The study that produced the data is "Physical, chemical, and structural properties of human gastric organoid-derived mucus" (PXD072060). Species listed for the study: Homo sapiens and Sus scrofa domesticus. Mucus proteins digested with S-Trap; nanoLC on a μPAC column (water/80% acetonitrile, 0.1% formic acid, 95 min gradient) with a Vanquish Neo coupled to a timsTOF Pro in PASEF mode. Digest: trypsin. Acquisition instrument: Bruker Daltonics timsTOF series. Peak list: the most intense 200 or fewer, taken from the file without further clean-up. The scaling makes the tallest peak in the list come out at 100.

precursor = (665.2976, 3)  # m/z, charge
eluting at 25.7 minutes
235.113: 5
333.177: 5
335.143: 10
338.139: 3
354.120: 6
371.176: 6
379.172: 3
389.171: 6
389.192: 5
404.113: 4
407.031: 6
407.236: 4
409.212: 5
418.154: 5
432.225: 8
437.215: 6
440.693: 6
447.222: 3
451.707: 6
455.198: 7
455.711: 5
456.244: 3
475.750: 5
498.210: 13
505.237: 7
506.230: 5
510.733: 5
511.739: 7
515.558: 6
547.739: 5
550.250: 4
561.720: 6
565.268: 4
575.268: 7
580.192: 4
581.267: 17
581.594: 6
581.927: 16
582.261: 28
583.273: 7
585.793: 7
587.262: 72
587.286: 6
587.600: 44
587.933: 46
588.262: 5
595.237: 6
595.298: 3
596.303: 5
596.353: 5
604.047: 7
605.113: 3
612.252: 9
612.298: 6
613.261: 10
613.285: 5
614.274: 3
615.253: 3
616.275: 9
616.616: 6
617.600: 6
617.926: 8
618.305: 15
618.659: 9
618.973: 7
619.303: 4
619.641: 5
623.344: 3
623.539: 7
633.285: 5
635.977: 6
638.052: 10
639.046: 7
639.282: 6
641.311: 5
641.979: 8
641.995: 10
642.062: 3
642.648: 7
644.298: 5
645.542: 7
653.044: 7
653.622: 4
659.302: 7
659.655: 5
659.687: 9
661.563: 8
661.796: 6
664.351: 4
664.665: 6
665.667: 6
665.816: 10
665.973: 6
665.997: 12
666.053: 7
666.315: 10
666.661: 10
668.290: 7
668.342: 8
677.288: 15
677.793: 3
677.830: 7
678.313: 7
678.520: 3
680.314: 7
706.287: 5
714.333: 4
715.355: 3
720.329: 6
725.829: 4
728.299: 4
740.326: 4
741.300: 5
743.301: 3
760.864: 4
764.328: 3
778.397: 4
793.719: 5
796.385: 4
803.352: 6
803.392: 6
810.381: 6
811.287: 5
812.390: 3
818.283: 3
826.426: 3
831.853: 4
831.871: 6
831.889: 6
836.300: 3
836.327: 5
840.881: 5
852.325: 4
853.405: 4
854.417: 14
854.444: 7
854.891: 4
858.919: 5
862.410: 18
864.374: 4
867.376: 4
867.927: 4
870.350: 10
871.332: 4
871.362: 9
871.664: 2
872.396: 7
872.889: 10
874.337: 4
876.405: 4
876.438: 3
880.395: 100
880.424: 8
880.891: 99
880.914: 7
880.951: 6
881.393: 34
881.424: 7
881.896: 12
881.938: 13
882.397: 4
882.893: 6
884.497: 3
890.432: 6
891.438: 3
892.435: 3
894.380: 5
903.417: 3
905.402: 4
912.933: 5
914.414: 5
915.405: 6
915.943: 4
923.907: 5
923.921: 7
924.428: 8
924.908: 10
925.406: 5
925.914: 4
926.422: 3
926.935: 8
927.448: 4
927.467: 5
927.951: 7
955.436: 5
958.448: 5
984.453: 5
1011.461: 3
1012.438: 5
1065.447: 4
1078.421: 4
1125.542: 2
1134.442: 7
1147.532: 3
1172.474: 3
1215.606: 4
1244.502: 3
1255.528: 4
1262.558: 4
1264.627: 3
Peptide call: FSPATHPSEGLEENYC[Carbamidomethyl]R - very strong, 99%
Chemical formula: C85H124N24O30S | Calculated monoisotopic mass: 1992.8636 Da | Mass error: +3.7 ppm | Bond coverage: 10 of 16 | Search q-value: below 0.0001 | Observed mass: 1992.871 Da
Fragment ions: 335.143 y2 +C[Carbamidomethyl]R, 498.210 y3 +Y, 612.252 y4 +N, 741.300 y5 +E, 870.350 y6 +E, 677.288 y11^2, 831.871 y14^2 +ATH, 880.395 y15^2 +P, 587.262 y15^3, 923.907 y16^2 +S, 616.275 y16^3, 641.311 b6, 1011.461 b10, 506.230 b10^2, 595.237 y4-NH3, 852.325 y6-H2O, 668.290 y11-H2O^2, 915.405 y16-NH3^2, 740.326 b14-NH3^2, 659.302 precursor-H2O^3, 613.285 internal-PSEGLE, 587.600 y15^3+i, 587.933 y15^3+2i, 677.793 y11^2+i, 880.891 y15^2+i, 881.393 y15^2+2i, 881.896 y15^2+3i